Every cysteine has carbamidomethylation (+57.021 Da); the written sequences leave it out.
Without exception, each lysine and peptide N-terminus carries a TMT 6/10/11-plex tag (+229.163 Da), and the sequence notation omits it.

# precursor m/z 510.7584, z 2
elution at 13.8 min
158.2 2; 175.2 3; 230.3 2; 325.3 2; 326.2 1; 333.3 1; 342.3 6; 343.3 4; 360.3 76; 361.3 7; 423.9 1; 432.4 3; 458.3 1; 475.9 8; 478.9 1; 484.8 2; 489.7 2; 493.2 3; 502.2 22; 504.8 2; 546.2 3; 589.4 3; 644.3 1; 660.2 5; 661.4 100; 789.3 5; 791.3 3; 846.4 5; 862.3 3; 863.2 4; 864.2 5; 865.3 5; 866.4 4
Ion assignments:
175.2: y1+
333.3: a1+
342.3: y3-H2O+
360.3: y3+
432.4: b2+
546.2: b3+
589.4: y5+
661.4: b4+
846.4: b6+
Sequence: MANDQGR
Confidence in the match: secure
Mods: only the fixed ones | Monoisotopic mass: 1019.5021 Da | Taxon: Mus musculus | Precursor neutral mass: 1019.502 Da

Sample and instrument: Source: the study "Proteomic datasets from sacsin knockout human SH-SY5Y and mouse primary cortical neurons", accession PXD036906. Species sampled: Mus musculus. The enzyme used for digestion was trypsin. Tandem mass spectra were obtained by CID. Fragment m/z values are accurate only to about 0.5.